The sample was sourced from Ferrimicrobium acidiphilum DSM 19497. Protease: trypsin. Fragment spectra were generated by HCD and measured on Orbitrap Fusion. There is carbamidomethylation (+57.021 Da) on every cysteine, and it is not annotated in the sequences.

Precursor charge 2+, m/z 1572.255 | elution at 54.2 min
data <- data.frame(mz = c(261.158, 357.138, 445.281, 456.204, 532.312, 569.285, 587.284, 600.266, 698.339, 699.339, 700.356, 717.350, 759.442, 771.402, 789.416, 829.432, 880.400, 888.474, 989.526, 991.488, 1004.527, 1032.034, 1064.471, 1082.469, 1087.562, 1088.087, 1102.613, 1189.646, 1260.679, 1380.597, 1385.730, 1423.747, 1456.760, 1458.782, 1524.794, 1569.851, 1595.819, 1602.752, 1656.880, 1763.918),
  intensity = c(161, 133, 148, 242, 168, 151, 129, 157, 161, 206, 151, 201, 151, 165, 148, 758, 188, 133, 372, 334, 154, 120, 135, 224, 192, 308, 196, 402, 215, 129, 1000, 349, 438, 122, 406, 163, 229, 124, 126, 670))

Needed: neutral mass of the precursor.
3142.495 Da, calculated as (m/z − 1.00728) × 2.

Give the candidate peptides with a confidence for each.
GSTISGDVYSDPSNPAATYASLTENLSALNK
Reliability: 99%

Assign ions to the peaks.
y(2) 261.16, y(4) 445.28, y(5) 532.31, b(7)-H2O 600.27, b(8)-H2O 699.34, b(8) 717.35, y(7) 759.44, y(15)-H2O(2+) 789.42, b(9) 880.40, y(8) 888.47, y(9) 989.53, b(11)-H2O 1064.47, b(11) 1082.47, y(10) 1102.61, y(11) 1189.65, y(12) 1260.68, b(14) 1380.60, y(13) 1423.75, y(14) 1524.79, y(15) 1595.82, y(17) 1763.92

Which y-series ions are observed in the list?
y2, y4, y5, y7, y8, y9, y10, y11, y12, y13, y14, y15 and y17.

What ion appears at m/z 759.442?
For m/z 759.442, the assignment is y(7): the last 7 residues (NLSALNK), charge 1+.

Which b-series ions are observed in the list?
b8, b9, b11 and b14.

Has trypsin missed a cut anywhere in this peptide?
Count: 0.